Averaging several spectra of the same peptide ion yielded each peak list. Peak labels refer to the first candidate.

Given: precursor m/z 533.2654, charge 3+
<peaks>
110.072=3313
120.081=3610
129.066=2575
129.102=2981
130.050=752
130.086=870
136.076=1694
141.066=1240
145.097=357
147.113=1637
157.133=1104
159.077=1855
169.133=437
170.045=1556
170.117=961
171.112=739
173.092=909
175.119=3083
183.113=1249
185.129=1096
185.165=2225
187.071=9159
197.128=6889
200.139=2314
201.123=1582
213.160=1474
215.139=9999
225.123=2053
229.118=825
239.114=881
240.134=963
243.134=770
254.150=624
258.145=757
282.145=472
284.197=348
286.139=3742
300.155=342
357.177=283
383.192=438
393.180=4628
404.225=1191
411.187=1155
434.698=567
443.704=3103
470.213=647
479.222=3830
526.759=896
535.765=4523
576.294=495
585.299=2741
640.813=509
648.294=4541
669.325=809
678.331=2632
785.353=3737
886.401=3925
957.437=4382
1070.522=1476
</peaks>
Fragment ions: 110.072 is imm. H, 145.097 is internal-AT-CO, 157.133 is internal-LA-CO, 159.077 is internal-GE-CO, 171.112 is internal-IG, 173.092 is internal-AT, 175.119 is y1, 185.129 is internal-LA, 185.165 is internal-VL-CO, 187.071 is internal-GE, 201.123 is internal-EV-CO, 213.160 is internal-VL, 215.139 is a2, 225.123 is b2-H2O, 229.118 is internal-EV, 239.114 is internal-TH, 243.134 is b2, 282.145 is b3-H2O, 284.197 is internal-VLA, 286.139 is internal-GEV, 300.155 is b3, 393.180 is y6^2, 404.225 is y3, 411.187 is b4-H2O, 434.698 is y7-H2O^2, 443.704 is y7^2, 470.213 is y8-H2O^2, 479.222 is y8^2, 526.759 is y9-H2O^2, 535.765 is y9^2, 576.294 is y10-H2O^2, 585.299 is y10^2, 640.813 is y11-H2O^2, 648.294 is y5, 669.325 is y12-H2O^2, 678.331 is y12^2, 785.353 is y6, 886.401 is y7, 957.437 is y8, 1070.522 is y9
Best match: EIGEVLATHDETQR
Reliability: 99%
Mods: none | Elemental formula: C66H108N20O26 | Taxon: Escherichia coli

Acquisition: Organism(s): Escherichia coli. The spectra were recorded with HCD fragmentation.